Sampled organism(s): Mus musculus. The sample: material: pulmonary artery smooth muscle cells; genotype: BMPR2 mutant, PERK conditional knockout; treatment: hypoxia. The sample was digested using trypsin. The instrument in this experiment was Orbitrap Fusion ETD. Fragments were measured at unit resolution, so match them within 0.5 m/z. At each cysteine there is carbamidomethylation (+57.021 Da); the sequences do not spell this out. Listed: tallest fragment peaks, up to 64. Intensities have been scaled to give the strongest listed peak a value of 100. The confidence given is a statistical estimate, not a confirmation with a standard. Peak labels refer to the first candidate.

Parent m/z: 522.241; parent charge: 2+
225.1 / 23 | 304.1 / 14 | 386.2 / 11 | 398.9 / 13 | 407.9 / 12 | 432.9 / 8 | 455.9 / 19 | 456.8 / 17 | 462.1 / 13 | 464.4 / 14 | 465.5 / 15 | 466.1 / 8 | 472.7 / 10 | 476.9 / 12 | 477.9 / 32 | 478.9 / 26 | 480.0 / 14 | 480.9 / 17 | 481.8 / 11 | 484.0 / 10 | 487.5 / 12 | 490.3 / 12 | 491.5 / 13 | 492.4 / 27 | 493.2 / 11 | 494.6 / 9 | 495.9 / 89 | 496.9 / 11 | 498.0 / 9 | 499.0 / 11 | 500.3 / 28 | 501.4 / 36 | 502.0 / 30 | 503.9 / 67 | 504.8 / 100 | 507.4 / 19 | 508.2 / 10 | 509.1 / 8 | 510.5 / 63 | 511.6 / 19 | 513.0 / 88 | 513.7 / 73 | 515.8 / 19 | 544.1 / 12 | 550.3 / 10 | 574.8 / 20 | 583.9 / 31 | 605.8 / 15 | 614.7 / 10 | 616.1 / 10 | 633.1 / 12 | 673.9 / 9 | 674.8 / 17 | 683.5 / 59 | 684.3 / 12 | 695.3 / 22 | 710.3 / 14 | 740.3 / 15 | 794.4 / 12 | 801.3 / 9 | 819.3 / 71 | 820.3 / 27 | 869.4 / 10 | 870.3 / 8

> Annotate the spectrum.
225.1 → b2
304.1 → y2
513.0 → prec-H2O²⁺
633.1 → y5
740.3 → b7
819.3 → y7
820.3 → y7 isotope
869.4 → b8

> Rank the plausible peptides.
SHGELSEER [secure]

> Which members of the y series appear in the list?
y2, y5 and y7.

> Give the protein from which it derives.
Calcium-binding and coiled-coil domain-containing protein 1 (Calcoco1, Q8CGU1), residues 208 to 216.